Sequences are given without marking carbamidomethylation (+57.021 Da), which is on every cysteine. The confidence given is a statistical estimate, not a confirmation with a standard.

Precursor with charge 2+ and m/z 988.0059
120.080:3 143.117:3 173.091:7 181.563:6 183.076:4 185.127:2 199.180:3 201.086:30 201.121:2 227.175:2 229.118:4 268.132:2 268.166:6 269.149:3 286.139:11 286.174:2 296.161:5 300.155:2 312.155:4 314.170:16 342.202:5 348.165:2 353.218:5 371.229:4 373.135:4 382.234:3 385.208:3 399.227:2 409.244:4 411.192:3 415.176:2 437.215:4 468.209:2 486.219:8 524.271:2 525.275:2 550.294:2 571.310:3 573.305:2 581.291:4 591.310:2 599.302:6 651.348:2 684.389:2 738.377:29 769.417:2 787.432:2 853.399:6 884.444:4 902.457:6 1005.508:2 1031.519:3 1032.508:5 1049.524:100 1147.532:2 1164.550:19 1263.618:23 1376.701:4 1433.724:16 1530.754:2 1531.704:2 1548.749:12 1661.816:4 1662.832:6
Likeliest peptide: EAILDGIVDPVDSTLRDF, probability 0.99
Chemical formula: C87H139N21O31
Monoisotopic mass: 1973.9946 Da
Precursor error: +1.3 ppm
Protein: DNA-dependent protein kinase catalytic subunit (PRKDC, P78527)
Location: 1011-1028
Protein's organism: Homo sapiens
Measured neutral mass: 1973.997 Da
Peaks accounted for: 120.080 (immonium F), 173.091 (a2), 183.076 (b2-H2O), 185.127 (internal AI), 199.180 (internal IL-CO), 201.086 (b2), 201.121 (internal LD-CO), 227.175 (internal IL), 229.118 (internal LD), 286.139 (internal LDG), 286.174 (a3), 296.161 (b3-H2O), 312.155 (internal VDP), 314.170 (b3), 342.202 (internal ILD), 385.208 (internal DGIV), 409.244 (b4-H2O), 437.215 (y3), 524.271 (b5-H2O), 550.294 (y4), 571.310 (a6), 581.291 (b6-H2O), 599.302 (b6), 651.348 (y5), 738.377 (y6), 853.399 (y7), 1031.519 (y9-H2O), 1049.524 (y9), 1147.532 (y10-NH3), 1164.550 (y10), 1263.618 (y11), 1376.701 (y12), 1433.724 (y13), 1548.749 (y14)

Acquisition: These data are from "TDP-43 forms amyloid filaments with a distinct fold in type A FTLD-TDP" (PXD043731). Sample origin: Homo sapiens. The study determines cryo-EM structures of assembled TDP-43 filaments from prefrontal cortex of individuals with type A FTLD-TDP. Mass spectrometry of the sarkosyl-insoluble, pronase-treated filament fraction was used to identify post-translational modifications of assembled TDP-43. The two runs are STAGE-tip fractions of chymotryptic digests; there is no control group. For digestion, chymotrypsin was used. Instrument and fragmentation method: Orbitrap Eclipse, HCD.